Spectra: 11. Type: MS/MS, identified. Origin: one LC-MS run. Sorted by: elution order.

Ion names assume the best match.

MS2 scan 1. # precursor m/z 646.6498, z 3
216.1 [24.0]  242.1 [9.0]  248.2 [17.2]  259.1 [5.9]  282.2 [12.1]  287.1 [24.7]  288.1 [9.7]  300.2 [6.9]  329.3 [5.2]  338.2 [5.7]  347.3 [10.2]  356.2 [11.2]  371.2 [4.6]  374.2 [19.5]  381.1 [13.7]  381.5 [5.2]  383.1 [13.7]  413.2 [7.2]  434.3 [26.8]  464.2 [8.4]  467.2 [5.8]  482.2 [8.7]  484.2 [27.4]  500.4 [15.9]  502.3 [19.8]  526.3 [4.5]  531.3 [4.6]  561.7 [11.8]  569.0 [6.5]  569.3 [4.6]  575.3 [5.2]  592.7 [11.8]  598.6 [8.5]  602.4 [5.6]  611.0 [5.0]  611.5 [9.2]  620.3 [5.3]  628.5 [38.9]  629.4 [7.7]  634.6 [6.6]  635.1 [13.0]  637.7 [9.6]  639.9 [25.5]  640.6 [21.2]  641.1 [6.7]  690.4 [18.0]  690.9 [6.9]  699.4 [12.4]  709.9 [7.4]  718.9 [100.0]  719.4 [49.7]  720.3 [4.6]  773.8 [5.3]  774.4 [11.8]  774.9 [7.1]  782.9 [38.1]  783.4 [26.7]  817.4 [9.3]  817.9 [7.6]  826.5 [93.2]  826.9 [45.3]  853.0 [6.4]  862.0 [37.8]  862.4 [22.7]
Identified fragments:
531.3 → y5
699.4 → y7 +PA
526.3 → y11²⁺
561.7 → y12²⁺ +A
639.9 → y14²⁺ +GV
690.4 → y15²⁺ +T
718.9 → y16²⁺ +G
782.9 → y17²⁺ +Q
826.5 → y18²⁺ +S
862.0 → y19²⁺ +A
216.1 → b3 +SGA
287.1 → b4 +A
374.2 → b5 +S
502.3 → b6 +Q
620.3 → b15²⁺
817.4 → y18-H2O²⁺
356.2 → b5-H2O
484.2 → b6-H2O
259.1 → a4
611.5 → y13²⁺ or b15-H2O²⁺
Peptide: SGAASQGTGVAGASHPAQQGAK
P(correct): 99%

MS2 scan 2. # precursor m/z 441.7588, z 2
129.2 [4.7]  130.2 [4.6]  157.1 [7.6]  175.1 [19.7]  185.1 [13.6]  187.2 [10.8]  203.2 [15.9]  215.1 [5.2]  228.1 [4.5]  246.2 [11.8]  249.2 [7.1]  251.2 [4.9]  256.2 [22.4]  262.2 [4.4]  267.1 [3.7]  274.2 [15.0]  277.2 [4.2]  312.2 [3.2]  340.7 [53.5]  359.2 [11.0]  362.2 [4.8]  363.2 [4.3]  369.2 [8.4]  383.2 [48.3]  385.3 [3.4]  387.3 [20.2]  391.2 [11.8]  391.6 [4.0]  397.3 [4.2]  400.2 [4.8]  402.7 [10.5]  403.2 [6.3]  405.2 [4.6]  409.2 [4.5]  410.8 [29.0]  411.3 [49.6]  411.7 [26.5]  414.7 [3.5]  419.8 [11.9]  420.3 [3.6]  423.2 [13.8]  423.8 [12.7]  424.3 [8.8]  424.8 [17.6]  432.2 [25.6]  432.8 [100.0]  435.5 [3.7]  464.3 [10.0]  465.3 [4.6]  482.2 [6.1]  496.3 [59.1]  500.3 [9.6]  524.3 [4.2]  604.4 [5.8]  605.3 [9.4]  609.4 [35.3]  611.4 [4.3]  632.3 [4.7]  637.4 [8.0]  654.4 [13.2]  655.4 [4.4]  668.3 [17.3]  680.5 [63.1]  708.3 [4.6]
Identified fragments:
383.2 → y3 +HAR
496.3 → y4 +I
609.4 → y5 +L
680.5 → y6 +A
340.7 → y6²⁺
391.2 → y7²⁺ +T
203.2 → b2 +TT
274.2 → b3 +A
387.3 → b4 +L
500.3 → b5 +I
637.4 → b6 +H
157.1 → y1-H2O
185.1 → b2-H2O
256.2 → b3-H2O
369.2 → b4-H2O
482.2 → b5-H2O
359.2 → a4
175.1 → y1 or a2
246.2 → y2 or a3
432.8 → prec-H2O²⁺
Peptide: TTALIHAR
P(correct): 99%

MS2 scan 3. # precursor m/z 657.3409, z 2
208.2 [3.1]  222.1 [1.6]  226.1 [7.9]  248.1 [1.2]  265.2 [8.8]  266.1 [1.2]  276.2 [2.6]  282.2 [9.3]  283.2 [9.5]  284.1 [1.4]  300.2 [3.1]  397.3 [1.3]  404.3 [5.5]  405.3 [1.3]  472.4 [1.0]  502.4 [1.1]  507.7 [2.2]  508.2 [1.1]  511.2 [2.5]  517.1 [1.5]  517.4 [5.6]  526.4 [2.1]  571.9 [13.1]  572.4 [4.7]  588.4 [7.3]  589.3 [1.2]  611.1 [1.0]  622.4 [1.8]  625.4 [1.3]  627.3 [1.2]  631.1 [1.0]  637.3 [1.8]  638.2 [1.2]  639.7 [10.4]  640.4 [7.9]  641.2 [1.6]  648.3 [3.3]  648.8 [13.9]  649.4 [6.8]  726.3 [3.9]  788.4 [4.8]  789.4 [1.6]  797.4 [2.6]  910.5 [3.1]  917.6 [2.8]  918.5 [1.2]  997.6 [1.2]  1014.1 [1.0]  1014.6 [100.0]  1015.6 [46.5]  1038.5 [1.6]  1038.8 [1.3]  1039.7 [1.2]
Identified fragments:
276.2 → y2 +TR
404.3 → y3 +Q
517.4 → y4 +L
588.4 → y5 +A
788.4 → y7 +EA
917.6 → y8 +E
1014.6 → y9 +P
507.7 → y9²⁺
571.9 → y10²⁺ +K
300.2 → b3 +GNK
526.4 → b5 +PE
726.3 → b7 +EA
797.4 → b8 +A
910.5 → b9 +L
282.2 → b3-H2O
283.2 → b3-NH3
648.3 → prec-H2O²⁺
405.3 → y3 iso1
589.3 → y5 iso1
789.4 → y7 iso1
918.5 → y8 iso1
1015.6 → y9 iso1
Peptide: GNKPEEAALQTR
P(correct): 99%

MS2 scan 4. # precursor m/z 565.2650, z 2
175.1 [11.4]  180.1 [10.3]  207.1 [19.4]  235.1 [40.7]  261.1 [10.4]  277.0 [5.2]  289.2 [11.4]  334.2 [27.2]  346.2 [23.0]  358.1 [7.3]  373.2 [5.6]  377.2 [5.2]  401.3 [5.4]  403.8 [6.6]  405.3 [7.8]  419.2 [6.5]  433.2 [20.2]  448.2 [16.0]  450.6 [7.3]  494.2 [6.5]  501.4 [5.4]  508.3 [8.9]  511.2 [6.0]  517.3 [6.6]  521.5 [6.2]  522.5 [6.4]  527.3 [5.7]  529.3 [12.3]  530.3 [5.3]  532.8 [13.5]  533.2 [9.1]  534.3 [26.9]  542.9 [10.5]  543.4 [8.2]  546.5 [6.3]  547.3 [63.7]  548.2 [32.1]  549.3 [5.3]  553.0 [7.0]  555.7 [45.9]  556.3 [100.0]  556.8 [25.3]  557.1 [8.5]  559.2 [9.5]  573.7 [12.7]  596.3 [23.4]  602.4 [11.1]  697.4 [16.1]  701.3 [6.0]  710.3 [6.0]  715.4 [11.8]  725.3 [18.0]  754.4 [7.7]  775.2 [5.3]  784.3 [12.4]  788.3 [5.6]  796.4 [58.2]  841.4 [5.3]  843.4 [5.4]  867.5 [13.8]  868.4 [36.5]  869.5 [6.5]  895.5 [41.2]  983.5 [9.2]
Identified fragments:
175.1 → y1 +R
289.2 → y2 +N
346.2 → y3 +G
433.2 → y4 +S
596.3 → y5 +Y
725.3 → y6 +E
796.4 → y7 +A
895.5 → y8 +V
448.2 → y8²⁺
235.1 → b2 +AY
334.2 → b3 +V
405.3 → b4 +A
534.3 → b5 +E
697.4 → b6 +Y
784.3 → b7 +S
841.4 → b8 +G
207.1 → a2
377.2 → a4
556.3 → prec-H2O²⁺
Peptide: AYVAEYSGNR
P(correct): 99%

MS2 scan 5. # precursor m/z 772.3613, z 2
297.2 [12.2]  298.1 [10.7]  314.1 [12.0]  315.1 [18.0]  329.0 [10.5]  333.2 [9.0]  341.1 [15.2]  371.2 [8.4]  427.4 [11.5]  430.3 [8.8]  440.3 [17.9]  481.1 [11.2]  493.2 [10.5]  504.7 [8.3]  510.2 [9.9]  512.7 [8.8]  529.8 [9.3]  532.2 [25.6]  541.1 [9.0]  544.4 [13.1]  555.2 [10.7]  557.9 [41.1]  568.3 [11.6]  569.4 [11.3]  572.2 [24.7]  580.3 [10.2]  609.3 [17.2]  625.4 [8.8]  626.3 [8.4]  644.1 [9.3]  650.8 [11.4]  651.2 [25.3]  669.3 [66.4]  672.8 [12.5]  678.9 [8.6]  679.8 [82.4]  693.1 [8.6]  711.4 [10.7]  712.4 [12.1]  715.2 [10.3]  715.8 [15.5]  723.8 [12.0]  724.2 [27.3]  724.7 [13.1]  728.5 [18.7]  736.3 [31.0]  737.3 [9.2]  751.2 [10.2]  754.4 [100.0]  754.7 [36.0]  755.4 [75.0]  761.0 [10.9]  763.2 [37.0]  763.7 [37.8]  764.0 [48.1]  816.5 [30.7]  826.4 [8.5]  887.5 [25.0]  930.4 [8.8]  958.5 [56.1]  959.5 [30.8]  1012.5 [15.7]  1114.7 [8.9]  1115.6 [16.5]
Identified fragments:
532.2 → y5
669.3 → y6 +H
816.5 → y7 +F
887.5 → y8 +A
958.5 → y9 +A
1114.7 → y11 +GV
557.9 → y11²⁺
315.1 → b3 +NEA
430.3 → b4 +D
1012.5 → b10
427.4 → y4-H2O
297.2 → b3-H2O
568.3 → b6-H2O
711.4 → b8-NH3
763.7 → prec-H2O²⁺
959.5 → y9 iso1
Peptide: NEADGVAAFHSAQAR
P(correct): 99%

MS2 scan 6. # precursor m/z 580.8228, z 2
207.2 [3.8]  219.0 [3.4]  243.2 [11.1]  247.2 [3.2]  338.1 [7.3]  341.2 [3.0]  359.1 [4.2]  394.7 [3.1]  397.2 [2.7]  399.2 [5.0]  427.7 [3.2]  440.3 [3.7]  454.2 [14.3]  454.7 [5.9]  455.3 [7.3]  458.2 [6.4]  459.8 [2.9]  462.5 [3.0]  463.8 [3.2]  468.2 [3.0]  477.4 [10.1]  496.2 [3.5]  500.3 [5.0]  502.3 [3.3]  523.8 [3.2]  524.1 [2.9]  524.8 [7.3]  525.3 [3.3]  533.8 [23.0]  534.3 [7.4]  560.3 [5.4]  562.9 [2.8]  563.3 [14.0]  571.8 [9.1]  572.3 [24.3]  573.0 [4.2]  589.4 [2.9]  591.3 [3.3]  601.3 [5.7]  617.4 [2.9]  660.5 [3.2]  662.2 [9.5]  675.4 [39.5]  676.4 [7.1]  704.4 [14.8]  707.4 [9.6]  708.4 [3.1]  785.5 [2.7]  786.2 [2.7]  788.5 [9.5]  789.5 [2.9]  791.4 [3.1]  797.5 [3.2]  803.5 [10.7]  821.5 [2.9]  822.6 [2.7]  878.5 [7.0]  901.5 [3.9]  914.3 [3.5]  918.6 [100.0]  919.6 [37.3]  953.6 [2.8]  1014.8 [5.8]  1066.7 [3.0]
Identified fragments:
454.2 → y4
601.3 → y5 +F
821.5 → y7 +GY
918.6 → y8 +P
243.2 → b3 +GGK
397.2 → b5 +PG
560.3 → b6 +Y
707.4 → b7 +F
1014.8 → b10 +PPL
803.5 → y7-H2O
571.8 → prec-H2O²⁺
708.4 → b7 iso1
919.6 → y8 iso1
Peptide: GGKPGYFPPLK
P(correct): 99%

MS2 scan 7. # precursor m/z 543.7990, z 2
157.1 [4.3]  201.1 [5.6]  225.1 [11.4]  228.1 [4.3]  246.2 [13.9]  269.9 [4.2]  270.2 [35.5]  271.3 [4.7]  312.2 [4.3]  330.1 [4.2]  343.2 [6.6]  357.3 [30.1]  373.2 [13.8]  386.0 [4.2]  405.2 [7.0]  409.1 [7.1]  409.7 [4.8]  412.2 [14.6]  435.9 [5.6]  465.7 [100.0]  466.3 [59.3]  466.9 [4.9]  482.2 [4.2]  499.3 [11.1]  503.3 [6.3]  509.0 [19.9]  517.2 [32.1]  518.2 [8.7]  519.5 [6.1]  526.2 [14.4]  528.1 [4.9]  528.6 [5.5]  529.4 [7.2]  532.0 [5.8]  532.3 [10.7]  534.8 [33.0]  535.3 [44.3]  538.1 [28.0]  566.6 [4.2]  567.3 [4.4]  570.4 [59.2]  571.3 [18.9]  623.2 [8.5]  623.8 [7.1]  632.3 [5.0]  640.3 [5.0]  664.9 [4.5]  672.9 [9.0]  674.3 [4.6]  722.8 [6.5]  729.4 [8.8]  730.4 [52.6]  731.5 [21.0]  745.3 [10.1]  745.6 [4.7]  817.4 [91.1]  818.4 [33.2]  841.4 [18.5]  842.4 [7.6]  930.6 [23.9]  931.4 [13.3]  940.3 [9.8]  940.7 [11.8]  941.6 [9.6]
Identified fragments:
246.2 → y2 +VK
570.4 → y5 +PNL
730.4 → y6 +C[+57.0215]
817.4 → y7 +S
930.6 → y8 +L
465.7 → y8²⁺
157.1 → b2 +GV
270.2 → b3 +L
357.3 → b4 +S
517.2 → b5 +C[+57.0215]
841.4 → b8 +PNL
940.7 → b9 +V
228.1 → y2-H2O
499.3 → b5-H2O
535.3 → prec-H2O²⁺
518.2 → b5 iso1
571.3 → y5 iso1
731.5 → y6 iso1
818.4 → y7 iso1
842.4 → b8 iso1
931.4 → y8 iso1
Peptide: GVLSC[+57.0215]PNLVK
P(correct): 99%

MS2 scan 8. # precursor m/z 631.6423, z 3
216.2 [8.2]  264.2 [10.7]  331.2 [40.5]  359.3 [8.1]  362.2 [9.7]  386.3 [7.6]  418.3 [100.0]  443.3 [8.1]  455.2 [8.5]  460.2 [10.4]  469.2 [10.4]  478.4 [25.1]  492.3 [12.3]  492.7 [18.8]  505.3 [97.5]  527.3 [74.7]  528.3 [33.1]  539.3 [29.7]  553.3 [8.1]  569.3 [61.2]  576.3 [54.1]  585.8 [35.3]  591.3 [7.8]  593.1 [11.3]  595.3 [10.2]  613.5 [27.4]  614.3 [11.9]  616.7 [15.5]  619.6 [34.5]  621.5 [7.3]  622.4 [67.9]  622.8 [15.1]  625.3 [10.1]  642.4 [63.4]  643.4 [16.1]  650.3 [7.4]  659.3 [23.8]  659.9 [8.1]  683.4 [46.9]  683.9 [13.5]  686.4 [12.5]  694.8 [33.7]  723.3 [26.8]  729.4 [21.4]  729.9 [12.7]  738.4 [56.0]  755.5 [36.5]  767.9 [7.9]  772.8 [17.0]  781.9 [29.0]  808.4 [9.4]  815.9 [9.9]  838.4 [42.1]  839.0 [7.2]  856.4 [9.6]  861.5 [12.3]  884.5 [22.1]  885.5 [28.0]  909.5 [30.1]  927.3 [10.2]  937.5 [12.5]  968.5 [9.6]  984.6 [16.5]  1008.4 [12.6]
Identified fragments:
331.2 → y3 +PSK
418.3 → y4 +S
505.3 → y5 +S
576.3 → y6 +A
723.3 → y7 +F
362.2 → y7²⁺
838.4 → y8 +D
909.5 → y9 +A
455.2 → y9²⁺
1008.4 → y10 +V
885.5 → b8
443.3 → b8²⁺
984.6 → b9 +V
492.7 → b9²⁺
585.8 → b11²⁺ +AD
659.3 → b12²⁺ +F
694.8 → b13²⁺ +A
738.4 → b14²⁺ +S
781.9 → b15²⁺ +S
650.3 → b12-H2O²⁺
729.4 → b14-H2O²⁺
772.8 → b15-H2O²⁺
Peptide: KLENGDIDVADFASSPSK
P(correct): 90%

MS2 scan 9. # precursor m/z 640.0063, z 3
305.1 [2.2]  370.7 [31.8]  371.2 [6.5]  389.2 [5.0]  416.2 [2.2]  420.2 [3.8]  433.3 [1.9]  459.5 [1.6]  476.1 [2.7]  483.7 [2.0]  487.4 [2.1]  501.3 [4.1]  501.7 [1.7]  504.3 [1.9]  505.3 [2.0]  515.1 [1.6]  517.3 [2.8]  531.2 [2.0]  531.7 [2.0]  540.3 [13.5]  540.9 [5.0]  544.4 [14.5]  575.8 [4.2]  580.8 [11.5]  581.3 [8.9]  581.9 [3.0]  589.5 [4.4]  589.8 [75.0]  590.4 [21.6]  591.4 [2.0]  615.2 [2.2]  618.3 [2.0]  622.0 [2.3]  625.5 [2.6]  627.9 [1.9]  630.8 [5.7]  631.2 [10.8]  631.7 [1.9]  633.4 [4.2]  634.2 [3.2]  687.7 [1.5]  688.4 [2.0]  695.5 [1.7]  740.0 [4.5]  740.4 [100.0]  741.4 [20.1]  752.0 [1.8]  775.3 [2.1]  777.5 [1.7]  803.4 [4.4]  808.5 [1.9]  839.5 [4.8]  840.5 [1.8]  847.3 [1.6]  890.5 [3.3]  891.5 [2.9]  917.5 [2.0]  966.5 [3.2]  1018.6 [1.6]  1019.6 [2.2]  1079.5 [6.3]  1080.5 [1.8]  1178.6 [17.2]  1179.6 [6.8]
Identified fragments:
416.2 → y3 +LQR
487.4 → y4 +A
544.4 → y5 +G
740.4 → y7 +PV
370.7 → y7²⁺
839.5 → y8 +V
966.5 → b10
483.7 → b10²⁺
1079.5 → b11 +L
540.3 → b11²⁺
1178.6 → b12 +V
589.8 → b12²⁺
580.8 → b12-H2O²⁺
741.4 → y7 iso1
840.5 → y8 iso1
1080.5 → b11 iso1
1179.6 → b12 iso1
Peptide: HLSANGGVDDLVPVGALQR
P(correct): 99%

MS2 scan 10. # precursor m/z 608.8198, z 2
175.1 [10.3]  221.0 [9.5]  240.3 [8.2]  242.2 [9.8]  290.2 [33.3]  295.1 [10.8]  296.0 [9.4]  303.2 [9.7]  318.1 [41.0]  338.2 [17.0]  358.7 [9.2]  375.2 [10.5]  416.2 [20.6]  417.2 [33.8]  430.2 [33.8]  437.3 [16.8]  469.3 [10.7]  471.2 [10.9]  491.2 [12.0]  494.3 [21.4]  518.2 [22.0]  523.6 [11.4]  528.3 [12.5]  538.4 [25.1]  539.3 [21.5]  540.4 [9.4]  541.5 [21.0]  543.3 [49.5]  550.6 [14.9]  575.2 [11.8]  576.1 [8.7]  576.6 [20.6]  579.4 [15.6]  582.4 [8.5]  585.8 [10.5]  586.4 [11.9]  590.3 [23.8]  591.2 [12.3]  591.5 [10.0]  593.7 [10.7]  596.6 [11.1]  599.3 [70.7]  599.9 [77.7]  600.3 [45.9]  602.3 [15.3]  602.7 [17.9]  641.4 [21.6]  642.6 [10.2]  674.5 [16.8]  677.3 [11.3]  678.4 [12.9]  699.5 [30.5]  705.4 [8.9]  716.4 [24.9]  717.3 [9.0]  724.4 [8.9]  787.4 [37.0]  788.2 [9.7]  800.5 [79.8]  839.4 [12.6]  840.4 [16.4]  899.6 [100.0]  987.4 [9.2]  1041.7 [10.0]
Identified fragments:
430.2 → y4
543.3 → y5 +L
699.5 → y7 +GV
800.5 → y8 +T
899.6 → y9 +V
318.1 → b2 +WM
417.2 → b3 +V
518.2 → b4 +T
575.2 → b5 +G
674.5 → b6 +V
787.4 → b7 +L
290.2 → a2
599.9 → prec-H2O²⁺
788.2 → b7 iso1
Peptide: WMVTGVLPEGK
P(correct): 99%

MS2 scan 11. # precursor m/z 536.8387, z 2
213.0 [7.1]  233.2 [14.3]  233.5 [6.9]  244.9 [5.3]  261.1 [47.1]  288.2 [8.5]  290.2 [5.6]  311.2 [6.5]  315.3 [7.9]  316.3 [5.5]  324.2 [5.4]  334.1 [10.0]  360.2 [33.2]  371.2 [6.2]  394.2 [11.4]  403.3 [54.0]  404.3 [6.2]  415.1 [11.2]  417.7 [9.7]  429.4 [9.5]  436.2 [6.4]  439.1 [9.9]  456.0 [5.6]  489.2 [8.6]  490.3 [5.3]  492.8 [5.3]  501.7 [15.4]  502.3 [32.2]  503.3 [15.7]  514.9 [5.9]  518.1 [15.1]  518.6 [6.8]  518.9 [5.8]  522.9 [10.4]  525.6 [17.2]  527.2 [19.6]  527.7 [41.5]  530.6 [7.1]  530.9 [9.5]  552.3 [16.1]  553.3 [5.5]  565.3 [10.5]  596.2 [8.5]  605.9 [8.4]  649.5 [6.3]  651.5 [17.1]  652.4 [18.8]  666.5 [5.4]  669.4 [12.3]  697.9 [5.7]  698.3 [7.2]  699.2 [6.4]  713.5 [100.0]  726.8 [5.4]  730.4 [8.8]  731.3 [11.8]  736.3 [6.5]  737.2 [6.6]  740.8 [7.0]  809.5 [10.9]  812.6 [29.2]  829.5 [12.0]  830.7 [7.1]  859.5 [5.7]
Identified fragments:
503.3 → y5
713.5 → y7 +PI
812.6 → y8 +V
261.1 → b2 +IF
360.2 → b3 +V
669.4 → b6 +PIV
552.3 → b5-H2O
651.5 → b6-H2O
809.5 → b8-H2O
233.2 → a2
527.7 → prec-H2O²⁺
553.3 → b5-H2O iso1
Peptide: IFVPIVGTVK
P(correct): 99%

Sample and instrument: Species of origin: Prymnesium parvum. Sample conditions: strain: 12B1; material: lyophilized cell pellet; extract: tryptic peptides (urea/SDS lysate). Digest: trypsin. How were the spectra acquired? On Orbitrap Fusion, using CID. The fragment scans are low resolution (about ±0.5 m/z).